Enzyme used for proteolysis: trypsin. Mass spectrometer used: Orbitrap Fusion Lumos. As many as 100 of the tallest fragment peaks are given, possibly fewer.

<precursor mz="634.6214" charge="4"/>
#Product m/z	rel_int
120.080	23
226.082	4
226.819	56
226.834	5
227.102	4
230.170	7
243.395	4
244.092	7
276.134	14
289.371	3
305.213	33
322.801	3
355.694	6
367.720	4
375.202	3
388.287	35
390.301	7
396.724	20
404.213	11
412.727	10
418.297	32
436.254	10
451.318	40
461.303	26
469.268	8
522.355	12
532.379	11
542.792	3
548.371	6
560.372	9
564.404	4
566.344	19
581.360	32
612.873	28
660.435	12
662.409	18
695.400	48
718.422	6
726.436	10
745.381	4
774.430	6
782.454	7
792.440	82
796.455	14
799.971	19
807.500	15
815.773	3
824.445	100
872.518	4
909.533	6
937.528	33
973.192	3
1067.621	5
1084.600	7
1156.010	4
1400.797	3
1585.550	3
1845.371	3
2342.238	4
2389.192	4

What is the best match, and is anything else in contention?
{"(+304.21)-LYNEIFQVK(+304.21)PEDK(+304.21)": "99%"}

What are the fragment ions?
120.080: imm(F)
226.082: int. NE-H2O
227.102: int. PE
244.092: int. NE
276.134: int. FQ
305.213: intact tag
375.202: int. FQV
390.301: a_1
396.724: y_4²⁺
418.297: b_1
451.318: y_1
532.379: int. VK(+304.21)
566.344: y_2
581.360: b_2
612.873: y_5²⁺
660.435: int. QVK(+304.21)
662.409: y_6²⁺
695.400: b_3
726.436: y_7²⁺
774.430: y_4-H2O
792.440: y_4
796.455: a_4
799.971: y_8²⁺
807.500: int. FQVK(+304.21)
824.445: b_4
872.518: b_9²⁺
909.533: a_5
937.528: b_5
1084.600: b_6

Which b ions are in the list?
b1, b2, b3, b4, b5, b6 and b9.